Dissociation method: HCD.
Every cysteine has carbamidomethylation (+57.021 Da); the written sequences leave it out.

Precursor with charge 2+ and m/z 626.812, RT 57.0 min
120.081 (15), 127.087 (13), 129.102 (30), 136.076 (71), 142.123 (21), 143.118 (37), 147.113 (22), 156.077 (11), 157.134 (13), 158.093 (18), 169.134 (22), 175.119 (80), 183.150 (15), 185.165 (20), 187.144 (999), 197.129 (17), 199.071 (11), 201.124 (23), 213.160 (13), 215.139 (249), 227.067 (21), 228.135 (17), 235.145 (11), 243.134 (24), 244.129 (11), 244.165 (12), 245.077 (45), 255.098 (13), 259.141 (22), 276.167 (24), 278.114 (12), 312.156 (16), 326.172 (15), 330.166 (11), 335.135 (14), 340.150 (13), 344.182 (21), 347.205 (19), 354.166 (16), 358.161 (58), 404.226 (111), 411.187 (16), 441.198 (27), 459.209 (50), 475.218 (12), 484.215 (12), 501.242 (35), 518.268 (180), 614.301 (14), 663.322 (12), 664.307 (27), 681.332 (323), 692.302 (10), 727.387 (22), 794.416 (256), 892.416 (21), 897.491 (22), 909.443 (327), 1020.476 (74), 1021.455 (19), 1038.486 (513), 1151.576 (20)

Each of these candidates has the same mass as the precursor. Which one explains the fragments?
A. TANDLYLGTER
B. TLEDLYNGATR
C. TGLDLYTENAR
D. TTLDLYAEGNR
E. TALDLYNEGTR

B. A count of matched b and y ions gives 2 for A, 13 for B, 3 for C, 3 for D and 3 for E.

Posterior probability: 99%
Peak identities: immonium Y = 136.076 | y1-NH3 = 158.093 | y1 = 175.119 | a2 = 187.144 | b2-H2O = 197.129 | b2 = 215.139 | internal-ED-H2O = 227.067 | internal-LE = 243.134 | internal-ED = 245.077 | y2-NH3 = 259.141 | y2 = 276.167 | internal-YN = 278.114 | b3-H2O = 326.172 | internal-YNG = 335.135 | internal-LED-H2O = 340.150 | b3 = 344.182 | y3 = 347.205 | internal-LED = 358.161 | y4 = 404.226 | b4-H2O = 441.198 | b4 = 459.209 | y5-NH3 = 501.242 | y5 = 518.268 | y6-H2O = 663.322 | y6-NH3 = 664.307 | y6 = 681.332 | y7 = 794.416 | y8-NH3 = 892.416 | y8 = 909.443 | y9-H2O = 1020.476 | y9-NH3 = 1021.455 | y9 = 1038.486 | y10 = 1151.576